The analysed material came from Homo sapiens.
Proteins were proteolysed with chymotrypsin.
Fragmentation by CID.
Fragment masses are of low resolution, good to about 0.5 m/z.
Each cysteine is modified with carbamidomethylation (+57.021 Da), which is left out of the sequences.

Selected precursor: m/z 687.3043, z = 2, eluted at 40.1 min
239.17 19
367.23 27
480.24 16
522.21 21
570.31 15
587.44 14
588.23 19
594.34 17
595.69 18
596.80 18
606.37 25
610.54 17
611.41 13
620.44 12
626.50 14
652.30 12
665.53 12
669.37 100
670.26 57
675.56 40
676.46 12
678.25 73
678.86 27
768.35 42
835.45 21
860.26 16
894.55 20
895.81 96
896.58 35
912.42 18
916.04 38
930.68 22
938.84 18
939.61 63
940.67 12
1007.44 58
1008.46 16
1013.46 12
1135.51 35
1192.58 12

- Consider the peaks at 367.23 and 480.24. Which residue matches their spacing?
  The gap comes to 113.01. The residue that fits is leucine or isoleucine (L/I), residue mass 113.08.

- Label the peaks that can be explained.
  p-H2O^2+	678.25
b10	1007.44
y8	768.35
b12	1135.51
y4	367.23
b6	606.37
b6-H2O	588.23
y2	239.17
y10	912.42
y6	594.34
y5	480.24
b10 isotope	1008.46
b13	1192.58
y11	1013.46

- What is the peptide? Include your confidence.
  1. ISCTGSSSNIGAGY, secure

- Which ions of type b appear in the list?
  b6, b10, b12 and b13.

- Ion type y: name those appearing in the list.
  y2, y4, y5, y6, y8, y10 and y11.

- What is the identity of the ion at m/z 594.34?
  It is y6 at m/z 594.34: the last 6 residues (NIGAGY), charge 1+.